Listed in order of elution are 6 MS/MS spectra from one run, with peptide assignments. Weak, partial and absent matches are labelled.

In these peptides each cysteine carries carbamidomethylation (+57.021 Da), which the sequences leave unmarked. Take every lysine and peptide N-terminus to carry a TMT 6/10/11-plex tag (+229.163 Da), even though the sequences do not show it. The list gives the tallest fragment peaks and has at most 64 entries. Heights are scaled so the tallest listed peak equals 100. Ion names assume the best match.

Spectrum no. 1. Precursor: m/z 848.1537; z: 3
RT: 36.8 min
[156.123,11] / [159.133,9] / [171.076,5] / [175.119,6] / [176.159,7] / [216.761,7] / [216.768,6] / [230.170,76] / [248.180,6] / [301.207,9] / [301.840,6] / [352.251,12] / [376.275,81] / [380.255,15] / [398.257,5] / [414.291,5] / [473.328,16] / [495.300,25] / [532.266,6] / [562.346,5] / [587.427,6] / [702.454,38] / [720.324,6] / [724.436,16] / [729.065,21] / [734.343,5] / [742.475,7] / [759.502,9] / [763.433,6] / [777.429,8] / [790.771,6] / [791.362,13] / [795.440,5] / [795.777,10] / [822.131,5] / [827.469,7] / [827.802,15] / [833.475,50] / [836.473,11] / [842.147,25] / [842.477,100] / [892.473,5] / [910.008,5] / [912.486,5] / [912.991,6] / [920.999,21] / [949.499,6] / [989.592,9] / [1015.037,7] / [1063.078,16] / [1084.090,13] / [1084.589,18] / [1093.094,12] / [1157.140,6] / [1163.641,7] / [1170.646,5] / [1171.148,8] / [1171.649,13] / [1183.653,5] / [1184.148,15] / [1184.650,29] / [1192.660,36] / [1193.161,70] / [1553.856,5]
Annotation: 230.170 is whole tag; 376.275 is y1; 380.255 is y4^2; 495.300 is y6^2; 587.427 is b1; 724.436 is b2; 742.475 is y4-17; 759.502 is y4; 777.429 is b10^2; 842.147 is precursor-18^3; 842.477 is precursor-17^3; 892.473 is b12^2; 910.008 is y14^2; 949.499 is b13^2; 989.592 is y6; 1084.090 is b15^2; 1084.589 is b15^2 13C; 1553.856 is b10
Suggested sequence: KDVNTLTTAETENLRK with a sodium ion in place of a proton (+21.982 Da); the site is not settled
Estimated confidence: weak
Measured neutral mass: 2541.439 Da

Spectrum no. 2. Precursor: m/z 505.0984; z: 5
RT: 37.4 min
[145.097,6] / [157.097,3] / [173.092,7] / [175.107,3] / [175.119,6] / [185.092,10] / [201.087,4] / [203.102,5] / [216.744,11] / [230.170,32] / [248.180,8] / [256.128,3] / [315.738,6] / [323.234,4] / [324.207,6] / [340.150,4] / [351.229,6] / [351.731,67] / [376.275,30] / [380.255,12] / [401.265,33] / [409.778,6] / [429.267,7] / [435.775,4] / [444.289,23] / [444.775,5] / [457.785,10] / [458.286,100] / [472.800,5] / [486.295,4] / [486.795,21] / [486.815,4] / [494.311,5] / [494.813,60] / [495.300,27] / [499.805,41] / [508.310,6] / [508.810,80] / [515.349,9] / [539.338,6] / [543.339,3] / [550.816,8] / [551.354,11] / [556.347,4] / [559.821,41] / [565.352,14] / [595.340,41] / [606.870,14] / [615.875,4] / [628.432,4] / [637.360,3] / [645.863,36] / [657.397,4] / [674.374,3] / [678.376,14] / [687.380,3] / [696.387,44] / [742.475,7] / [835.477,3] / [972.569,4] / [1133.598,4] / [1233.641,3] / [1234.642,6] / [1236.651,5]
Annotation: 145.097 is internal-TA-28; 173.092 is internal-TA; 175.107 is internal-TT-28; 185.092 is internal-TT-18; 201.087 is internal-AE; 203.102 is internal-TT; 230.170 is whole tag; 323.234 is y3^2; 351.731 is b2^2; 376.275 is y1; 380.255 is y4^2; 401.265 is b3^2; 435.775 is y5-18^2; 444.775 is y5^2; 458.286 is b4^2; 486.295 is y6-18^2; 486.795 is y6-18^2 13C; 495.300 is y6^2; 499.805 is b5-18^2; 508.810 is b5^2; 515.349 is y2-17; 550.816 is y7-18^2; 556.347 is b6-18^2; 559.821 is y7^2; 565.352 is b6^2; 595.340 is y8^2; 606.870 is b7-18^2; 615.875 is b7^2; 628.432 is y3-17; 645.863 is y9^2; 657.397 is b8-18^2; 687.380 is y10-18^2; 696.387 is y10^2; 742.475 is y4-17; 972.569 is y6-17
Suggested sequence: KDVNTLTTAETENLRK selected as M+1
Estimated confidence: very strong
Measured neutral mass: 2520.456 Da (M+1 peak)

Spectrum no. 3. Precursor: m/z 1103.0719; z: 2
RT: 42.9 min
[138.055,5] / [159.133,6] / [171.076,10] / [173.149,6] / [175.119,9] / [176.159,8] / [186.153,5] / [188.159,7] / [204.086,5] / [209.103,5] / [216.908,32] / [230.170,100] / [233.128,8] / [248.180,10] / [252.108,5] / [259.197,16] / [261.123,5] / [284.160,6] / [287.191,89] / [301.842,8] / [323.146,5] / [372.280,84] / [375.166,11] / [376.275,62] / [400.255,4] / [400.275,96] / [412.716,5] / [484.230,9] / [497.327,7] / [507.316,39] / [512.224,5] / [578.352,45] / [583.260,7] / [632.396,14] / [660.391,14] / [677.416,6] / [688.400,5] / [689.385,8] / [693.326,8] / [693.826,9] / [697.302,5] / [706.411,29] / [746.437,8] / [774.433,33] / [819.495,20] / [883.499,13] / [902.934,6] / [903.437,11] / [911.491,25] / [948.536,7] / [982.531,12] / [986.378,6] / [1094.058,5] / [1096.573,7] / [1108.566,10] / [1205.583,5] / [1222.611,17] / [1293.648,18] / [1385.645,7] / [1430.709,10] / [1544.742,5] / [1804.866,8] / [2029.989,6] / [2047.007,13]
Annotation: 209.103 is internal-HA; 230.170 is whole tag; 233.128 is internal-PY-28; 252.108 is internal-NH; 259.197 is a1; 261.123 is internal-PY; 287.191 is b1; 323.146 is internal-NHA; 372.280 is a2; 375.166 is internal-PYN; 376.275 is y1; 400.275 is b2; 497.327 is b3; 507.316 is y2; 512.224 is internal-PYNH; 578.352 is y3; 583.260 is internal-PYNHA; 632.396 is a4; 660.391 is b4; 688.400 is y4-18; 689.385 is y4-17; 693.326 is b10^2; 693.826 is b10^2 13C; 697.302 is internal-PYNHAN; 706.411 is y4; 746.437 is a5; 774.433 is b5; 819.495 is y5; 883.499 is a6; 902.934 is y13^2; 903.437 is y13^2 13C; 911.491 is b6; 948.536 is y6; 982.531 is b7; 1094.058 is precursor-17^2; 1096.573 is b8; 1108.566 is y7; 1205.583 is y8-17; 1222.611 is y8; 1293.648 is y9; 1385.645 is b10; 1430.709 is y10; 1544.742 is y11; 1804.866 is y13
Suggested sequence: GLPYNHANCEIQAMK selected as M+1
Estimated confidence: very strong
Source protein: Hemocyanin type 1 (A0A7R6RYX0)
Measured neutral mass: 2204.129 Da (M+1 peak)

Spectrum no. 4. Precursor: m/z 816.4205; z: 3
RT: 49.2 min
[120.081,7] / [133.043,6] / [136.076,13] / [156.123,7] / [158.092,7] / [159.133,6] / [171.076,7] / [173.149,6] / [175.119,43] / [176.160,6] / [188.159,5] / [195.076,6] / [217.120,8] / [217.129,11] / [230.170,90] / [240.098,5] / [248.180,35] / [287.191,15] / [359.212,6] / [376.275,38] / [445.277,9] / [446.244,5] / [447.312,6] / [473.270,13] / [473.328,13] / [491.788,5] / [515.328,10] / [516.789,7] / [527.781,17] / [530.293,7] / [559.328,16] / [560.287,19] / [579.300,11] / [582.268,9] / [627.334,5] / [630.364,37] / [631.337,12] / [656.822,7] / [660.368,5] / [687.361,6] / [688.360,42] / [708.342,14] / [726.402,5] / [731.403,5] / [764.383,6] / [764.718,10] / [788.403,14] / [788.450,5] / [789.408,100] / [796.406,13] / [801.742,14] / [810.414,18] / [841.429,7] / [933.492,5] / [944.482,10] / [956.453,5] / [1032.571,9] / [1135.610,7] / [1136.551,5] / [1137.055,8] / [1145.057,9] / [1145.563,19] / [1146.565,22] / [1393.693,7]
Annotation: 120.081 is immonium F; 158.092 is y1-17; 175.119 is y1; 230.170 is whole tag; 516.789 is b5^2; 560.287 is b3; 656.822 is b7^2; 708.342 is y13^2; 731.403 is y7; 810.414 is precursor-18^3; 944.482 is y15^2; 1032.571 is b5; 1135.610 is y11; 1393.693 is b8-18
Suggested sequence: TNDKDEEVGTFTVLGGER with a sodium ion in place of a proton (+21.982 Da) (unlocalised)
Estimated confidence: weak
Measured neutral mass: 2446.240 Da

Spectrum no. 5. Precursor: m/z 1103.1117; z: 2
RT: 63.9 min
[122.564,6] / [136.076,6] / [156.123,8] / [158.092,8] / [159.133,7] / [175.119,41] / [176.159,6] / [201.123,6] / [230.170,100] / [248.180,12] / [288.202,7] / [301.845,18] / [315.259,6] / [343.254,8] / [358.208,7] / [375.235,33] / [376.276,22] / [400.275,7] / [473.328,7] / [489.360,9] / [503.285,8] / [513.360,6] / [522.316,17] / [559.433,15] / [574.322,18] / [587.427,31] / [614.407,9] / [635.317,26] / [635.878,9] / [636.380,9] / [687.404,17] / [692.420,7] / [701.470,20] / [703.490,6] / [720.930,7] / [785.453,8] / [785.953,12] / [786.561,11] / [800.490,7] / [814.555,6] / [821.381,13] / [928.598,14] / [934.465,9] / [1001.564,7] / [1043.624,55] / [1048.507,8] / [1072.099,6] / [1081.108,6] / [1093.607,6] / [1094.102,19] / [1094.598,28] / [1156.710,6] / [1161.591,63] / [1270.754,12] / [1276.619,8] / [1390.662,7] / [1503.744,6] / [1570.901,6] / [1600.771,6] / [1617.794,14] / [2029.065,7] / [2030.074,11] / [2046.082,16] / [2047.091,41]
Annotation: 158.092 is y1-17; 175.119 is y1; 201.123 is internal-SL; 230.170 is whole tag; 288.202 is y2; 358.208 is y3-17; 375.235 is y3; 559.433 is a1; 587.427 is b1; 635.317 is y5; 635.878 is b7^2; 636.380 is b7^2 13C; 692.420 is b8^2; 701.470 is b2; 720.930 is b9^2; 785.453 is b10^2; 785.953 is b10^2 13C; 786.561 is a3; 814.555 is b3; 821.381 is y7; 928.598 is b4; 934.465 is y8; 1043.624 is b5; 1048.507 is y9; 1093.607 is precursor-18^2; 1094.102 is precursor-17^2; 1094.598 is precursor-17^2 13C; 1156.710 is b6; 1161.591 is y10; 1270.754 is b7; 1276.619 is y11; 1390.662 is y12; 1503.744 is y13; 1600.771 is y14-17; 1617.794 is y14
Suggested sequence: KNLNDLNLGEMESLR selected as M+1
Estimated confidence: very strong
Source protein: Hemocyanin type 1 (A0A7R6RYX0)
Measured neutral mass: 2204.209 Da (M+1 peak)

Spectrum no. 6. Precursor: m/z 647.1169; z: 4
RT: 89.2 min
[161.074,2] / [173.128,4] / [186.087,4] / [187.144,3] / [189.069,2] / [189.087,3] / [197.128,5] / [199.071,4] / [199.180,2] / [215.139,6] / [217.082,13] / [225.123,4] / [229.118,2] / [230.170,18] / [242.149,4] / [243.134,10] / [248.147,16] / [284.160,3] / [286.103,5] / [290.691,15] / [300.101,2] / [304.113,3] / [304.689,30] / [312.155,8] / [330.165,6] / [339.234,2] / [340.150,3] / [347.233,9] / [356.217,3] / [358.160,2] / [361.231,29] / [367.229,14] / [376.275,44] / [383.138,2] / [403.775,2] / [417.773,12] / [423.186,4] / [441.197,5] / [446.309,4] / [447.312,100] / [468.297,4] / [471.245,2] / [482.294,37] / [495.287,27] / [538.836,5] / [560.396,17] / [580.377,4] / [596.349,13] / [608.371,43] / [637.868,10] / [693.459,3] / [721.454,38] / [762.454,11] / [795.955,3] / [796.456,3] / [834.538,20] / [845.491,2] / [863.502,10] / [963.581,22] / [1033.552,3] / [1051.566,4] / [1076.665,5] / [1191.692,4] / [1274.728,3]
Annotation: 161.074 is internal-GM-28; 186.087 is internal-QG; 187.144 is internal-TL-28; 189.069 is internal-GM; 189.087 is internal-DT-28; 197.128 is internal-TL-18; 199.071 is internal-DT-18; 215.139 is internal-TL; 217.082 is internal-DT; 225.123 is internal-IE-18; 229.118 is internal-ID; 230.170 is whole tag; 242.149 is internal-QL; 243.134 is internal-IE; 248.147 is b2^2; 286.103 is internal-TDS-18; 304.113 is internal-TDS; 304.689 is b3^2; 312.155 is internal-IDT-18; 330.165 is internal-IDT; 339.234 is a1; 340.150 is internal-EID-18; 356.217 is internal-IIE; 358.160 is internal-EID; 361.231 is b4^2; 367.229 is b1; 376.275 is y1; 417.773 is b5^2; 447.312 is y2; 471.245 is internal-IEID; 482.294 is b6^2; 495.287 is b2; 538.836 is b7^2; 560.396 is y3; 580.377 is a3; 596.349 is b8^2; 608.371 is b3; 637.868 is b9-18^2; 693.459 is a4; 721.454 is b4; 762.454 is y5; 795.955 is b12^2; 796.456 is b12^2 13C; 834.538 is b5; 845.491 is y6-18; 863.502 is y6; 963.581 is b6; 1033.552 is y8-18; 1051.566 is y8; 1076.665 is b7; 1191.692 is b8; 1274.728 is b9-18
Suggested sequence: HQLIIEIDTLQGMTDSLAK selected as M+1
Estimated confidence: very strong
Source protein: Paramyosin (A0A286QYA2)
Measured neutral mass: 2584.438 Da (M+1 peak)

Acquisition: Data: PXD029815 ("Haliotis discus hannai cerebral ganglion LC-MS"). Sample source (organism): Haliotis discus hannai. Ganglia lysed in urea/SDS buffer, trypsin digested, desalted, TMT 10-plex labelled, high-pH C18 fractionated into 10 fractions; EASY-nLC 1200 with Q Exactive HF-X, positive DDA, top-40 HCD. Conditions of this sample: run type: fraction series; material: cerebral ganglion; time of day: 00:00 (group D) and 12:00 (group L) mixed in TMT set. The proteins were cleaved with trypsin. Fragmentation was carried out by HCD.